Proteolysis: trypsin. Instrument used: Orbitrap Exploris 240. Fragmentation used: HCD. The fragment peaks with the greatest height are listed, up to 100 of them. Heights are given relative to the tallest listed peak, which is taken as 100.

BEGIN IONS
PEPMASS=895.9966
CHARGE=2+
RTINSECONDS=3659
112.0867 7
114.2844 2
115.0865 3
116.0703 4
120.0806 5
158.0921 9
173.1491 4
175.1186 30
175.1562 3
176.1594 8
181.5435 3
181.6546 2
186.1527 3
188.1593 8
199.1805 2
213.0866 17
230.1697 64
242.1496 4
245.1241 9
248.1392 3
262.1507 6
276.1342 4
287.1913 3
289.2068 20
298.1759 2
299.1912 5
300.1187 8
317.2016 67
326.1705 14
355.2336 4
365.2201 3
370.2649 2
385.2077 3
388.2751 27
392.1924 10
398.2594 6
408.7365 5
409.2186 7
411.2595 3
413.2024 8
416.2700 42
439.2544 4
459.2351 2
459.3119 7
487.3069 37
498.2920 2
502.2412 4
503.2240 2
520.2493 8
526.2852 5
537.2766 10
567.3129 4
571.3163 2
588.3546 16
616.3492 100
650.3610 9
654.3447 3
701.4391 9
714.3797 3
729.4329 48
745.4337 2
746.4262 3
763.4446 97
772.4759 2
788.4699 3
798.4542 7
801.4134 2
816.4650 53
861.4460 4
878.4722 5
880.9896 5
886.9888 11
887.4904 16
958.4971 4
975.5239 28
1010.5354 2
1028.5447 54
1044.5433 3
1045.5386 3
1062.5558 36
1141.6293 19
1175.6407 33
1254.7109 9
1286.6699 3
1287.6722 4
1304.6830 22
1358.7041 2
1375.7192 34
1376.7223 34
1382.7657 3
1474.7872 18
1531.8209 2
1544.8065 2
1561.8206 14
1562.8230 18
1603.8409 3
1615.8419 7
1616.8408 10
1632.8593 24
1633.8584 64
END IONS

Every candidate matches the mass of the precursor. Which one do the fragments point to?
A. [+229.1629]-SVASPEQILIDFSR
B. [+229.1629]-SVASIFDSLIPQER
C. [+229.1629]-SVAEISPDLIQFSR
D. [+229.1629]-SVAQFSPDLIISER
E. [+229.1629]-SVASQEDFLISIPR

C, namely [+229.1629]-SVAEISPDLIQFSR. b and y ion matches: 10 for A, 7 for B, 23 for C, 7 for D and 7 for E.

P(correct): 99%
Labelled peaks: {"imm(R-17)": 112.0867, "imm(F)": 120.0806, "y1-17": 158.0921, "y1": 175.1186, "internal PD": 213.0866, "intact tag": 230.1697, "internal IQ": 242.1496, "y2-17": 245.1241, "internal QF-28": 248.1392, "y2": 262.1507, "internal QF": 276.1342, "a1": 289.2068, "internal ISP": 298.1759, "internal SPD": 300.1187, "b1": 317.2016, "internal PDL": 326.1705, "internal LIQ": 355.2336, "a2": 388.2751, "y3-17": 392.1924, "b2-18": 398.2594, "y3": 409.2186, "internal ISPD": 413.2024, "b2": 416.2700, "internal PDLI": 439.2544, "a3": 459.3119, "b3": 487.3069, "y4-17": 520.2493, "y4": 537.2766, "internal PDLIQ": 567.3129, "a4": 588.3546, "b4": 616.3492, "y5": 650.3610, "a5": 701.4391, "internal PDLIQF": 714.3797, "b5": 729.4329, "y6-18": 745.4337, "y6": 763.4446, "a6": 788.4699, "b6-18": 798.4542, "b6": 816.4650, "y7-17": 861.4460, "y7": 878.4722, "p-18^2": 886.9888, "p-18^2 iso1": 887.4904, "y8-17": 958.4971, "y8": 975.5239, "b8-18": 1010.5354, "b8": 1028.5447, "y9-18": 1044.5433, "y9-17": 1045.5386, "y9": 1062.5558, "b9": 1141.6293, "y10": 1175.6407, "b10": 1254.7109, "y11-18": 1286.6699, "y11-18 iso1": 1287.6722, "y11": 1304.6830, "y12-17": 1358.7041, "y12": 1375.7192, "y12 iso1": 1376.7223, "b11": 1382.7657, "y13": 1474.7872}